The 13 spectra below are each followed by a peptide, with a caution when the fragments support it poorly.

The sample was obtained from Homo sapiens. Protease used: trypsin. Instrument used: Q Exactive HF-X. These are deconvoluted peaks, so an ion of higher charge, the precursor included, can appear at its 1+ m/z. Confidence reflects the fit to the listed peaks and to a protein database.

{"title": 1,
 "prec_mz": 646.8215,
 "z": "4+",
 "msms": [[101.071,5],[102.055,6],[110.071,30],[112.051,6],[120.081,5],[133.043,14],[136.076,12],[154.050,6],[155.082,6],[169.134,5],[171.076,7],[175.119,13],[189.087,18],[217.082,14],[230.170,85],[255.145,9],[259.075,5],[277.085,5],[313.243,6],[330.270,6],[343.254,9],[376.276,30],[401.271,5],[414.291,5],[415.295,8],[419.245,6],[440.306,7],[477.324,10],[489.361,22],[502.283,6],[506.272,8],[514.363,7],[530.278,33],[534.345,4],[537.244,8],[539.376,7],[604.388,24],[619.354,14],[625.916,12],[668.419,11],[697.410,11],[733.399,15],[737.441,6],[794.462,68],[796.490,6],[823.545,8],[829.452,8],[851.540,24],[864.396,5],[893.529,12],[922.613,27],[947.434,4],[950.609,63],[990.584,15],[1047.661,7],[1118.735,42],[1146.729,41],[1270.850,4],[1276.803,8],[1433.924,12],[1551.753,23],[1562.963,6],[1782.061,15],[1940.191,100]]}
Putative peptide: (+229.16)-DGQPYC(+57.02)EK(+229.16)DYHNLFSPR (90%)
Modifications: a TMT 6/10/11-plex tag on the N-terminus, carbamidomethylation on C6 and a TMT 6/10/11-plex tag on K8
Mass error: -0.5 ppm
Cleavages seen: 6 of 16
Order taken from the database: D1-Q3, P4-D9, Y10-H11, F14-P16
Ion assignments:
230.170 → tag ion
530.278 → b3
110.071 → H immonium
1551.753 → b9
733.399 → y6
133.043 → C(cam) immonium
619.354 → y5
175.119 → y1
136.076 → Y immonium
255.145 → y2-17
506.272 → y4
102.055 → E immonium
502.283 → a3
101.071 → Q immonium
120.081 → F immonium

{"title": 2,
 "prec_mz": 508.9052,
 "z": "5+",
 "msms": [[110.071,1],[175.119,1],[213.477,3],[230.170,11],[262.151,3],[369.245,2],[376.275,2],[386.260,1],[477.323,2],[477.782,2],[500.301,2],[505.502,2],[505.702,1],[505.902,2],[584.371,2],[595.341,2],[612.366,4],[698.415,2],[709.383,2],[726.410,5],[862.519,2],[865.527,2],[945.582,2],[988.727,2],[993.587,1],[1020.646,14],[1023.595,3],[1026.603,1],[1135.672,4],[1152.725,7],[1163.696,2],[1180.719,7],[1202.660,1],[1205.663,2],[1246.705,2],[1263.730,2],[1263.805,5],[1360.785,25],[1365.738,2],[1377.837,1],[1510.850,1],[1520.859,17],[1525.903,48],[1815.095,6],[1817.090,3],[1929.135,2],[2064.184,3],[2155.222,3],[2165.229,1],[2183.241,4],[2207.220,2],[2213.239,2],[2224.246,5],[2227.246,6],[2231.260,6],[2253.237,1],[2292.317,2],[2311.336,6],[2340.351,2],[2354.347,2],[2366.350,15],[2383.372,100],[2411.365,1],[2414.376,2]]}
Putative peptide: (+229.16)-RPENPK(+229.16)PQDGK(+229.16)ETK(+229.16) (99%)
Modifications: a TMT 6/10/11-plex tag on the N-terminus, a TMT 6/10/11-plex tag on K6, a TMT 6/10/11-plex tag on K11 and a TMT 6/10/11-plex tag on K14
Mass error: +0.1 ppm
Cleavages seen: 9 of 13
Order taken from the database: P2-E3, P5-K6, G10-E12
Ion assignments:
1360.785 → y8
1520.859 → b9
1020.646 → y5
230.170 → tag ion
1152.725 → a6
1180.719 → b6
1815.095 → y10
726.410 → b4
612.366 → b3
1135.672 → y6
2155.222 → y13
1023.595 → b12-18(2+)
2064.184 → b12
477.323 → y2
505.502 → prec-17(5+)
698.415 → a4
1163.696 → b6-17
709.383 → b4-17
376.275 → y1
1263.730 → y7
505.902 → prec-17(5+) M+2
1929.135 → y11
1246.705 → y7-17
595.341 → b3-17
584.371 → a3
2165.229 → b13
505.702 → prec-17(5+) M+1

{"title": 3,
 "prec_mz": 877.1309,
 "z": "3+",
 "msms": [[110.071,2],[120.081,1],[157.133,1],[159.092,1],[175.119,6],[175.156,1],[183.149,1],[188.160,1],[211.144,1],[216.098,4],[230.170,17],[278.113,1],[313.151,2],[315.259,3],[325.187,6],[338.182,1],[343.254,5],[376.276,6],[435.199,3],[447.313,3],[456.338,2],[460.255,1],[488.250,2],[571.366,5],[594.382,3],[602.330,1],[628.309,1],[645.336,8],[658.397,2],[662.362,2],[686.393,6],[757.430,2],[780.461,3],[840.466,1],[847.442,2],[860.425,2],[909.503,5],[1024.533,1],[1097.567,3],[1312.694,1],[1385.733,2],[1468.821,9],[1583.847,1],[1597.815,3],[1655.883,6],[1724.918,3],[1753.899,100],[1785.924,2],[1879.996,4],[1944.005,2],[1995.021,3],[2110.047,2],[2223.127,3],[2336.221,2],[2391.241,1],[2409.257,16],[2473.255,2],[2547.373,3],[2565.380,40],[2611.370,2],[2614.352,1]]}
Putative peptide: (+229.16)-LLDDAM(+15.99)AADK(+229.16)SDEWFAK(+229.16) (99%)
Modifications: a TMT 6/10/11-plex tag on the N-terminus, oxidation on M6, a TMT 6/10/11-plex tag on K10 and a TMT 6/10/11-plex tag on K17
Mass error: -0.2 ppm
Cleavages seen: 13 of 16
Order taken from the database: M6-A8, K10-S11
Ion assignments:
230.170 → tag ion
1468.821 → y8
376.276 → y1
686.393 → b4
343.254 → b1
571.366 → b3
909.503 → y5
1879.996 → y13-64
447.313 → y2
2223.127 → y16-64
315.259 → a1
594.382 → y3
1097.567 → b9-64
1995.021 → y14-64
780.461 → y4
456.338 → b2
1944.005 → y13
1785.924 → b13-64
757.430 → b5
658.397 → a4
2110.047 → y15-64
120.081 → F immonium
840.466 → b6-64
1024.533 → y6
1583.847 → y9
159.092 → W immonium

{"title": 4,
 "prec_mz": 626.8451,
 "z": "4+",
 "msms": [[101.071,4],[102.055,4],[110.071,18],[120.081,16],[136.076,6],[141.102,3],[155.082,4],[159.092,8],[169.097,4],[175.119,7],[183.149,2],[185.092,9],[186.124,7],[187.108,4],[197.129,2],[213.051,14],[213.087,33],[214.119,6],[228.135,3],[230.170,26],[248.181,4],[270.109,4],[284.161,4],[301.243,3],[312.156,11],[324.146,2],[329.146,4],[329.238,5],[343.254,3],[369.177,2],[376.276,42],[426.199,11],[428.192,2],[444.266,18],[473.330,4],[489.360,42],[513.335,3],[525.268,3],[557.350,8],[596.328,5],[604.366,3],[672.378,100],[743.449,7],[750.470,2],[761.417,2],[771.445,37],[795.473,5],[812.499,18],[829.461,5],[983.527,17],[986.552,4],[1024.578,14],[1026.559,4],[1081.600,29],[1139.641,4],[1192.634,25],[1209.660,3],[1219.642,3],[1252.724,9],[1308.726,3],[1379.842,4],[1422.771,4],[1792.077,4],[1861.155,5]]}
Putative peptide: (+229.16)-VDIDVPDVNVQGPDWHLK(+229.16) (99%)
Modifications: a TMT 6/10/11-plex tag on the N-terminus and a TMT 6/10/11-plex tag on K18
Mass error: +1.4 ppm
Cleavages seen: 14 of 17
Order taken from the database: P6-D7, P13-D14, W15-H16
Ion assignments:
672.378 → b4
376.276 → y1
489.360 → y2
771.445 → b5
213.087 → PD internal
1081.600 → y7
230.170 → tag ion
1192.634 → y8-17
110.071 → H immonium
444.266 → b2
812.499 → y4
983.527 → b7
1024.578 → y6
426.199 → PDVN internal
312.156 → DVP internal
185.092 → PD-28 internal
159.092 → W immonium
557.350 → b3
186.124 → VN-28 internal
743.449 → a5
214.119 → VN internal
596.328 → y8-18(2+)
795.473 → y4-17
329.238 → b1
329.146 → DVN internal
101.071 → Q immonium
155.082 → GP internal
1422.771 → y10
270.109 → GPD internal
1308.726 → y9
301.243 → a1
228.135 → VQ internal
525.268 → PDVNV internal
1209.660 → y8
197.129 → VP internal
761.417 → y11(2+)
324.146 → WH internal

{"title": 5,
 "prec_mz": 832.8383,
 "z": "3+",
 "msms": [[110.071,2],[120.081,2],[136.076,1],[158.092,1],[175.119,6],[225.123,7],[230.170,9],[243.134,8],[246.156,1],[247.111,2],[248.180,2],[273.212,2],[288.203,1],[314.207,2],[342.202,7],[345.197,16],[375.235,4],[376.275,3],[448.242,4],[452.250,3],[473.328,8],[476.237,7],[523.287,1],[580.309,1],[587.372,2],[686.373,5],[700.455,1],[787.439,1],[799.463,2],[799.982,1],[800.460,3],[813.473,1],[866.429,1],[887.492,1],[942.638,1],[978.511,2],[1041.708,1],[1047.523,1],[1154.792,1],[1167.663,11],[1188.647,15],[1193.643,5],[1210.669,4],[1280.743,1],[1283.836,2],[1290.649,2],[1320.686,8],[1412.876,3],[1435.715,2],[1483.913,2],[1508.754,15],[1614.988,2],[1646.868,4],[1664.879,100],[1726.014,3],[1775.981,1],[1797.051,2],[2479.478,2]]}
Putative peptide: (+229.16)-ELIK(+229.16)VLEEANQAINPK(+229.16) (90%)
Modifications: a TMT 6/10/11-plex tag on the N-terminus, a TMT 6/10/11-plex tag on K4 and a TMT 6/10/11-plex tag on K16
Mass error: -0.0 ppm
Cleavages seen: 11 of 15
Order taken from the database: E1-K4, N10-Q11
Ion assignments:
230.170 → tag ion
473.328 → y2
376.275 → y1
1726.014 → b11
1412.876 → b8
1283.836 → b7
1797.051 → b12
587.372 → y3
1483.913 → b9
1041.708 → b5
700.455 → y4
1154.792 → b6
942.638 → b4

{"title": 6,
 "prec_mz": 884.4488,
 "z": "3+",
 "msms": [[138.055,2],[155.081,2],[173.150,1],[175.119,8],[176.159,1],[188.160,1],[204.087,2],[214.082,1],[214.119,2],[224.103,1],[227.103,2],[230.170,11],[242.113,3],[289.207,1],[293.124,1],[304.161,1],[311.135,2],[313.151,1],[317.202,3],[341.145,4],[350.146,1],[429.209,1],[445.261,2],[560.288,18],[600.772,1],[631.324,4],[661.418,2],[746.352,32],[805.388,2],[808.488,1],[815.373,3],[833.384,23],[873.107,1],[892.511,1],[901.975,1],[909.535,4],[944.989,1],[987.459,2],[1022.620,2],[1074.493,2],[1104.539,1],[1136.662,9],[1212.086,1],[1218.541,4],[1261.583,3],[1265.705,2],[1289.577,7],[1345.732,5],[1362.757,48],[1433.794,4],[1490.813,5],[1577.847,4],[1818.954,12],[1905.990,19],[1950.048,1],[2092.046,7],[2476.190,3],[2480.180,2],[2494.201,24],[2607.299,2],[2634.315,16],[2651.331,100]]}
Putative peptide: (+229.16)-SQDADSPGSSGAPENLTFK(+229.16)ER (99%)
Modifications: a TMT 6/10/11-plex tag on the N-terminus and a TMT 6/10/11-plex tag on K19
Mass error: +0.2 ppm
Cleavages seen: 19 of 20
Order taken from the database: P7-G8
Ion assignments:
2651.331 → prec
1362.757 → y9
746.352 → b5
833.384 → b6
1905.990 → y16
560.288 → b3
1818.954 → y15
230.170 → tag ion
1136.662 → y7
175.119 → y1
1289.577 → b12
2092.046 → y18
1490.813 → y11
1345.732 → y9-17
1433.794 → y10
341.145 → PEN internal
1577.847 → y12
631.324 → b4
909.535 → y5
1218.541 → b11
815.373 → b6-18
1261.583 → a12
317.202 → b1
242.113 → SPG internal
227.103 → PE internal
987.459 → b8
445.261 → b2
1022.620 → y6
155.081 → PG internal
805.388 → a6
1074.493 → b9
1265.705 → y8
661.418 → y3
808.488 → y4
289.207 → a1
892.511 → y5-17
304.161 → y2
313.151 → SGAP internal
944.989 → y16-17(2+)
224.103 → SPG-18 internal

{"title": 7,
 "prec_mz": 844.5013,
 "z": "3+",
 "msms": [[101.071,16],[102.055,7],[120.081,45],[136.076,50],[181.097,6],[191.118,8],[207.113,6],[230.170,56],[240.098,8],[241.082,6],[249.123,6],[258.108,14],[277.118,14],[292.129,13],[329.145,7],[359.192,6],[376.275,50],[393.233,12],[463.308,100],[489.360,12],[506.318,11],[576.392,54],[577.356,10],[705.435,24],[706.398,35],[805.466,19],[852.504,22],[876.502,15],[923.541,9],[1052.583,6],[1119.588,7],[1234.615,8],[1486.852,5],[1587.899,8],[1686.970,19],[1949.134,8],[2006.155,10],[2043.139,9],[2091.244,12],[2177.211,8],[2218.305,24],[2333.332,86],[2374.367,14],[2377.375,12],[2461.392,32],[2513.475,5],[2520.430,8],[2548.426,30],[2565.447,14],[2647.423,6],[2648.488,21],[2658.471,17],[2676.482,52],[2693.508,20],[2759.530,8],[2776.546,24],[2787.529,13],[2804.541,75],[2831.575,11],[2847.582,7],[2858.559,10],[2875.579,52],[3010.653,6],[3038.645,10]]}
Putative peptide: (+229.16)-LTEELNK(+229.16)EATVIQDLK(+229.16) (90%)
Modifications: a TMT 6/10/11-plex tag on the N-terminus, a TMT 6/10/11-plex tag on K7 and a TMT 6/10/11-plex tag on K16
Mass error: -0.2 ppm
Cleavages seen: 5 of 15
Order taken from the database: L1-A9, I12-D14
Ion assignments:
230.170 → tag ion
376.275 → y1
1686.970 → b11
101.071 → Q immonium
489.360 → y2
2043.139 → b14
1587.899 → b10
102.055 → E immonium
1486.852 → b9

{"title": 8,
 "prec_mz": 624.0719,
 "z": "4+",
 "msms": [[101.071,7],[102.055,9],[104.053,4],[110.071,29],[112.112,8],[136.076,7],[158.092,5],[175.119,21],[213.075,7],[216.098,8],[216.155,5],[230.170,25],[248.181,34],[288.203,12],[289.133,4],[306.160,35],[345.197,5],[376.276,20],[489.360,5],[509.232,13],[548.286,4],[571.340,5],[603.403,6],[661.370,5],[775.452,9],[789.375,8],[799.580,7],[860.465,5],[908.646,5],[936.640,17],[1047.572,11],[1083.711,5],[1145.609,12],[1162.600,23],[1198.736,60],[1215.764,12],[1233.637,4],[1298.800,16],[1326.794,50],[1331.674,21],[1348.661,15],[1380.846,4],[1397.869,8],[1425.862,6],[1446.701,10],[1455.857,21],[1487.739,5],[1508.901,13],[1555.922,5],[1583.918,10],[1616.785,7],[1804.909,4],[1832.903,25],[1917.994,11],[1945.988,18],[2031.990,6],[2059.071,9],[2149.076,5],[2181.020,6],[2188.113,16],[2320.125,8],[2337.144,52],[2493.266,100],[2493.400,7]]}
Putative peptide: (+229.16)-DK(+229.16)TEDDADREAQLLEMR (99%)
Modifications: a TMT 6/10/11-plex tag on the N-terminus and a TMT 6/10/11-plex tag on K2
Mass error: +0.1 ppm
Cleavages seen: 11 of 16
Order taken from the database: K2-D5, R9-E10, A11-Q12
Ion assignments:
2493.266 → prec
306.160 → y2
230.170 → tag ion
1832.903 → b12
1162.600 → b6
175.119 → y1
1331.674 → y11
1945.988 → b13
2188.113 → b15
1348.661 → b8
1145.609 → y9
1047.572 → b5
1917.994 → a13
1446.701 → y12
102.055 → E immonium
2059.071 → b14
1616.785 → b10-17
101.071 → Q immonium
860.465 → y7
345.197 → b1
1487.739 → b9-17
661.370 → y5
158.092 → y1-17
2149.076 → y16
548.286 → y4
289.133 → y2-17
1804.909 → a12
1233.637 → b7
104.053 → M immonium

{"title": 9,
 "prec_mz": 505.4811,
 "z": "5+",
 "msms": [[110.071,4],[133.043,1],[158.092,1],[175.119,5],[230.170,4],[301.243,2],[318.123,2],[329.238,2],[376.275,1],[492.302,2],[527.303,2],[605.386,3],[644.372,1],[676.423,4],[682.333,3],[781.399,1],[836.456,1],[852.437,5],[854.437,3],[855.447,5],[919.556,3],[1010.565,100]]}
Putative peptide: (+229.16)-VM(+15.99)DVHDGK(+229.16)VVSTHEQVLR (60%); alternatively another sequence or form (40%)
Ion assignments:
175.119 → y1
110.071 → H immonium
230.170 → tag ion
329.238 → b1
527.303 → b3-64
301.243 → a1
158.092 → y1-17
644.372 → y5

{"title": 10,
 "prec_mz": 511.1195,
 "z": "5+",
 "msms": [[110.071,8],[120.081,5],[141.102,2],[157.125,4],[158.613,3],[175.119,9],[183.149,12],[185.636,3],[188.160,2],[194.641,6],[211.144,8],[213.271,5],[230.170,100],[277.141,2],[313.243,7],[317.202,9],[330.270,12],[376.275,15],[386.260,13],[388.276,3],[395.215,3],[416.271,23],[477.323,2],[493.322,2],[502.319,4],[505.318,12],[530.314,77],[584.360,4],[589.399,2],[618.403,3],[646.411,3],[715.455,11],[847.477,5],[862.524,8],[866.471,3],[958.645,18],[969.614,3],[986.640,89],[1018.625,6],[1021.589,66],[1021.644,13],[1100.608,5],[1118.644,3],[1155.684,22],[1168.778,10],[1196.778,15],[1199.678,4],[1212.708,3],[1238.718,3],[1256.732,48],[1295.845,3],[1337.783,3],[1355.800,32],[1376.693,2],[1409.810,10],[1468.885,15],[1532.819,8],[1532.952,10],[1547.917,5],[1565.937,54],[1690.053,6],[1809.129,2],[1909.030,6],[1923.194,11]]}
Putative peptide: (+229.16)-SVNVK(+229.16)PLVTHRFPLEK(+229.16) (99%)
Modifications: a TMT 6/10/11-plex tag on the N-terminus, a TMT 6/10/11-plex tag on K5 and a TMT 6/10/11-plex tag on K16
Mass error: -0.3 ppm
Cleavages seen: 15 of 15
Order taken from the database: none
Ion assignments:
230.170 → tag ion
986.640 → b5
530.314 → b3
1565.937 → y11
1256.732 → y8
1355.800 → y9
416.271 → b2
1155.684 → y7
958.645 → a5
1196.778 → b7
376.275 → y1
1468.885 → y10
183.149 → PL-28 internal
505.318 → y2
1923.194 → y12
715.455 → y4
1168.778 → a7
317.202 → b1
211.144 → PL internal
110.071 → H immonium
862.524 → y5
1018.625 → y6
1690.053 → b11
1547.917 → y11-18
120.081 → F immonium
502.319 → a3
1295.845 → b8
1238.718 → y8-18
1337.783 → y9-18
388.276 → a2
395.215 → THR internal
618.403 → y3
969.614 → b5-17

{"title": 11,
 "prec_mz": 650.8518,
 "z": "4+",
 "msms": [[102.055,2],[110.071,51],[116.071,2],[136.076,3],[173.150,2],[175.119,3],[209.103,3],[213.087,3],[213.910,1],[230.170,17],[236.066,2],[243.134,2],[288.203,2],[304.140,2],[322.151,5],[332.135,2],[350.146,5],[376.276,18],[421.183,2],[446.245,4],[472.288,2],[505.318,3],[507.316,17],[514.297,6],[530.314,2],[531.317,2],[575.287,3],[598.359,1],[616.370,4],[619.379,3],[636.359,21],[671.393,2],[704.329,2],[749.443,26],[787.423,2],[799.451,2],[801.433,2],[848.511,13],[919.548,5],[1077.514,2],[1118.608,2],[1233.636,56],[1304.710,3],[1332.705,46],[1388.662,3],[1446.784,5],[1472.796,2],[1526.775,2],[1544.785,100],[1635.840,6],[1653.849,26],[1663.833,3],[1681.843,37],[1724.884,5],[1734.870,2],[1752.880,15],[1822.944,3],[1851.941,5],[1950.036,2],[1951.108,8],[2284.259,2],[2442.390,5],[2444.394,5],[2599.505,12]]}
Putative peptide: (+229.16)-TDEEGK(+229.16)DVPDHAVLEMK(+229.16) (99%)
Modifications: a TMT 6/10/11-plex tag on the N-terminus, a TMT 6/10/11-plex tag on K6 and a TMT 6/10/11-plex tag on K17
Mass error: +0.3 ppm
Cleavages seen: 13 of 16
Order taken from the database: T1-D2, G5-K6, P9-D10
Ion assignments:
1544.785 → b10
1233.636 → b7
110.071 → H immonium
1332.705 → b8
1681.843 → b11
1653.849 → a11
749.443 → y4
636.359 → y3
376.276 → y1
507.316 → y2
230.170 → tag ion
1752.880 → b12
848.511 → y5
919.548 → y6
1724.884 → a12
1851.941 → b13
350.146 → PDH internal
446.245 → b2
213.087 → PD internal
575.287 → b3
1663.833 → b11-18
209.103 → HA internal
1304.710 → a8
1118.608 → b6
102.055 → E immonium
1526.775 → b10-18
1734.870 → b12-18
704.329 → b4
530.314 → GK(+229.16)D internal
243.134 → LE internal
421.183 → PDHA internal

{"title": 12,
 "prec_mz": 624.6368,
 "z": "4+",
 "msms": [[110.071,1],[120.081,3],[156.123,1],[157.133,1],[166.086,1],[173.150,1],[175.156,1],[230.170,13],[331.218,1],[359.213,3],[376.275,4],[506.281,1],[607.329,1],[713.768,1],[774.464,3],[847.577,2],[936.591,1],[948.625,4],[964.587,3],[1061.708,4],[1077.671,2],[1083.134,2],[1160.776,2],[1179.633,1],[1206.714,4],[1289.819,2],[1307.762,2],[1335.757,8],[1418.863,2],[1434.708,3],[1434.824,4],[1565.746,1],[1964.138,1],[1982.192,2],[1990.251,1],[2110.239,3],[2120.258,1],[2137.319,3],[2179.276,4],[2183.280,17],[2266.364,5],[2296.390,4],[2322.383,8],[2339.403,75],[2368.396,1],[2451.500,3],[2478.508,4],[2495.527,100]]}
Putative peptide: (+229.16)-EFTK(+229.16)LEEVLTNK(+229.16)K(+229.16) (99%)
Modifications: a TMT 6/10/11-plex tag on the N-terminus, a TMT 6/10/11-plex tag on K4, a TMT 6/10/11-plex tag on K12 and a TMT 6/10/11-plex tag on K13
Mass error: -0.0 ppm
Cleavages seen: 11 of 12
Order taken from the database: N11-K12
Ion assignments:
2495.527 → prec
230.170 → tag ion
1335.757 → b7
1206.714 → b6
1434.824 → b8
376.275 → y1
1061.708 → y5
948.625 → y4
964.587 → b4
359.213 → b1
2137.319 → y12
774.464 → b9(2+)
120.081 → F immonium
1289.819 → y7
1160.776 → y6
1077.671 → b5
1418.863 → y8
1307.762 → a7
847.577 → y3
1990.251 → y11
331.218 → a1
2120.258 → b12
607.329 → b3
936.591 → y10-17(2+)
506.281 → b2

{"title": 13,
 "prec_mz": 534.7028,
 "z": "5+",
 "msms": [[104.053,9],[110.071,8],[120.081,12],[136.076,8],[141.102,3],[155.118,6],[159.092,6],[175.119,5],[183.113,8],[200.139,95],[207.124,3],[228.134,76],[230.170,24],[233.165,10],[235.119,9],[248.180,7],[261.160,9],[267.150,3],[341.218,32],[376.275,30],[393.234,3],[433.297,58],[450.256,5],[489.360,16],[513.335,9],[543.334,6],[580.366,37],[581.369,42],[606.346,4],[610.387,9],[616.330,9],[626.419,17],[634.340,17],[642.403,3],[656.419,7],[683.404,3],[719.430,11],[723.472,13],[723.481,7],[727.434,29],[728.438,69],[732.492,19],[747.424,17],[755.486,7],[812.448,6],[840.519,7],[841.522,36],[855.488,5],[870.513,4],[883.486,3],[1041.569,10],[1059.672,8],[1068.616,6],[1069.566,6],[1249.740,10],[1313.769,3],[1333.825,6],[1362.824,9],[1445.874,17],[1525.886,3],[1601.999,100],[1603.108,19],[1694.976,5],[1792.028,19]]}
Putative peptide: (+229.16)-YGPSLMPGGNK(+229.16)EAWPHIK(+229.16) (99%)
Modifications: a TMT 6/10/11-plex tag on the N-terminus, a TMT 6/10/11-plex tag on K11 and a TMT 6/10/11-plex tag on K18
Mass error: +0.3 ppm
Cleavages seen: 10 of 17
Order taken from the database: P3-S4, G8-W14
Ion assignments:
376.275 → y1
230.170 → tag ion
1792.028 → y12
626.419 → y3
747.424 → b5
634.340 → b4
489.360 → y2
723.472 → y4
719.430 → a5
104.053 → M immonium
616.330 → b4-18
136.076 → Y immonium
110.071 → H immonium
159.092 → W immonium
1694.976 → y11
450.256 → b2
606.346 → a4
393.234 → b1